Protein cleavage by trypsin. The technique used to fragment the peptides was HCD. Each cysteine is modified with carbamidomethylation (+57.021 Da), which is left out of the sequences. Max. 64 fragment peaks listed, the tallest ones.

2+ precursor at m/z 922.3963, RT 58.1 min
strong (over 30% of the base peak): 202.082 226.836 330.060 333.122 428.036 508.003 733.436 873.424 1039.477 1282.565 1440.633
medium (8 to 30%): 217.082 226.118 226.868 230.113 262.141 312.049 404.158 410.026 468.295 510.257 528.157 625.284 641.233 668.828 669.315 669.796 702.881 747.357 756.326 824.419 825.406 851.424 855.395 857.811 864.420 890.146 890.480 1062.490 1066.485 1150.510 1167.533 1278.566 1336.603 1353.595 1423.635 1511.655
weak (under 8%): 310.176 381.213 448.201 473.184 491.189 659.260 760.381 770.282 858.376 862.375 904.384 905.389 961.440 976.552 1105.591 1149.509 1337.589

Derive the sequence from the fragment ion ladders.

The precursor, m/z 922.3963 with charge state 2+, has neutral mass 1842.778 Da.

Reading the y ions from the C-terminus, with water plus a proton (19.018) as the start:
y2 310.176: +291.158 = a gap consistent with K + Y
y3 381.213: +71.037 = A
y4 510.257: +129.044 = E
y5 625.284: +115.027 = D
y6 756.326: +131.042 = M
y7 855.395: +99.069 = V
y9 1039.477: +184.082 = a gap consistent with P + S
y10 1167.533: +128.056 = Q
y11 1282.565: +115.032 = D
y12 1353.595: +71.030 = A
y13 1440.633: +87.038 = S
y14 1511.655: +71.022 = A
Between the last y ion and the whole peptide (MH+): 332.13 = unidentified residues

Series: b; read from: N-terminus; start: a proton (1.007):
b2 202.082: +201.075 = a gap consistent with N + S
b3 333.122: +131.040 = M
b4 404.158: +71.036 = A
b5 491.189: +87.031 = S

Combined: [201.075 Da]MASADQ[184.082 Da]VMDEA[291.158 Da]. These steps give only the mass of each gap.

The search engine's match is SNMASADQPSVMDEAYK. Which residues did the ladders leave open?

SN weighs 201.075, for the gap of 201.075.
PS weighs 184.085, for the gap of 184.082.
YK weighs 291.158, for the gap of 291.158.
Whole peptide: calculated 1842.776 Da, measured 1842.778.

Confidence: firm, 99%
Peak identities: 1039.477 y9, 202.082 b2, 333.122 b3, 1440.633 y13, 1282.565 y11, 756.326 y6, 1150.510 y10-NH3, 1353.595 y12, 1511.655 y14, 1167.533 y10, 226.118 int QP, 404.158 b4, 230.113 int ASA, 625.284 y5, 510.257 y4, 855.395 y7, 1149.509 y10-H2O, 310.176 y2, 381.213 y3, 473.184 b5-H2O, 491.189 b5